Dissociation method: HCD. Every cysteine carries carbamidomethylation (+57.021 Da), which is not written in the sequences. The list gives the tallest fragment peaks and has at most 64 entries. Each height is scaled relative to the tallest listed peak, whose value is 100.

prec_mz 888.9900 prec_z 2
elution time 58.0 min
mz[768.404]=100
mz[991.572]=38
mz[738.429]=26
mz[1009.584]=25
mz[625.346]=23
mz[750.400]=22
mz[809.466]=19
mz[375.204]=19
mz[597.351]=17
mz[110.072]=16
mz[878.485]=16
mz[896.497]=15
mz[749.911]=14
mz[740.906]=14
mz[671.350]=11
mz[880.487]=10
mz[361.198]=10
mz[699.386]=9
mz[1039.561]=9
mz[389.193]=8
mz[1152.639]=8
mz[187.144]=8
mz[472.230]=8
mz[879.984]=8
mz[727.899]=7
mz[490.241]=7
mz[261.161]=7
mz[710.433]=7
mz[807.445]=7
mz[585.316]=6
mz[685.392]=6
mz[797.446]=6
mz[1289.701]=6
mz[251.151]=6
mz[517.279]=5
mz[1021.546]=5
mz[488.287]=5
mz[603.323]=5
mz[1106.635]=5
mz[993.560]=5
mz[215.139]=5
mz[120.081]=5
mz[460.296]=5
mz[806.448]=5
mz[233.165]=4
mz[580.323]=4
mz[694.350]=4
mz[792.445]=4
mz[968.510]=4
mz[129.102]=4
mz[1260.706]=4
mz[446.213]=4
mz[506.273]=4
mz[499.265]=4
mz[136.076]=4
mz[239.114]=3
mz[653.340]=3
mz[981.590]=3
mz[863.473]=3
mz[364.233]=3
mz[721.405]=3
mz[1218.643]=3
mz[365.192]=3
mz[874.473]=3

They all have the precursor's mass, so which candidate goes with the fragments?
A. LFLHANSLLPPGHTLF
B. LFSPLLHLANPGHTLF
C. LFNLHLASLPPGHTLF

Candidate C: LFNLHLASLPPGHTLF. Looking at matched b and y ions, we get 11 for A, 8 for B and 20 for C.

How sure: 0.99
Fragment ions: 517.28 y4, 671.35 y6, 768.40 y7, 968.51 y9, 1039.56 y10, 1152.64 y11, 1289.70 y12, 261.16 b2, 375.20 b3, 488.29 b4, 625.35 b5, 738.43 b6, 809.47 b7, 896.50 b8, 1009.58 b9, 1106.64 b10, 1260.71 b12, 699.39 b13++, 749.91 b14++, 806.45 b15++, 499.27 y4-H2O, 653.34 y6-H2O, 750.40 y7-H2O, 863.47 y8-H2O, 1021.55 y10-H2O, 721.41 b6-NH3, 792.45 b7-NH3, 878.49 b8-H2O, 991.57 b9-H2O, 740.91 b14-H2O++, 797.45 b15-H2O++, 233.17 a2, 597.35 a5, 710.43 a6, 981.59 a9, 879.98 precursor-H2O++, 880.49 precursor-NH3++, 187.14 int. TL-CO, 215.14 int. TL, 239.11 int. HT, 251.15 int. LH, 364.23 int. LHL, 365.19 int. NLH, 389.19 int. PPGH, 490.24 int. PPGHT, 506.27 int. PGHTL, 603.32 int. PPGHTL, 110.07 immonium H, 120.08 immonium F